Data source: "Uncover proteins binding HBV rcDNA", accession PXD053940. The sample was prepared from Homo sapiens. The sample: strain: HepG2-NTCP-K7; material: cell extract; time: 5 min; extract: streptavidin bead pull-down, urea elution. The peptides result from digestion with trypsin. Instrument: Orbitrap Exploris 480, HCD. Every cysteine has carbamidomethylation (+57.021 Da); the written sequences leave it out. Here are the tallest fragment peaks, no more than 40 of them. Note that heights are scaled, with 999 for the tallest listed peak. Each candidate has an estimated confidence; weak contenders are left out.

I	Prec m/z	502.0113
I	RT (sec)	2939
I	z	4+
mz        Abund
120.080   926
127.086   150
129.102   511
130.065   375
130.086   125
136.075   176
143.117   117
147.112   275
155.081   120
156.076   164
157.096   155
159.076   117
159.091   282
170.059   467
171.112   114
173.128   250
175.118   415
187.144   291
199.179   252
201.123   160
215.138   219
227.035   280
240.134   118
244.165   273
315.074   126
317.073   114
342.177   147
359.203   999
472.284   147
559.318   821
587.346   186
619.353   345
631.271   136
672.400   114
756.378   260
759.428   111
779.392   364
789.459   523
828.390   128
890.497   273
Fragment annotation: {"175.12": "y1+", "359.20": "y3+", "472.28": "y4+", "559.32": "y5+", "672.40": "y6+", "759.43": "y7+", "342.18": "y3-NH3+", "240.13": "b2-NH3+", "120.08": "b2-H2O++", "631.27": "b5-NH3+", "828.39": "b7-H2O+"}
Leading candidate: QKEFDPTITDASLSLPSR (strong)
Chemical formula: C87H141N23O31 | Precursor error: -0.1 ppm | Share of listed intensity explained: 37% | Backbone bonds with an ion: 6 of 17 | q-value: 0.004 | From protein: Caldesmon (CALD1, Q05682) | Protein positions: 118-135 | Observed mass: 2004.016 Da | Order not shown by the fragments: Q1-A11, P16-S17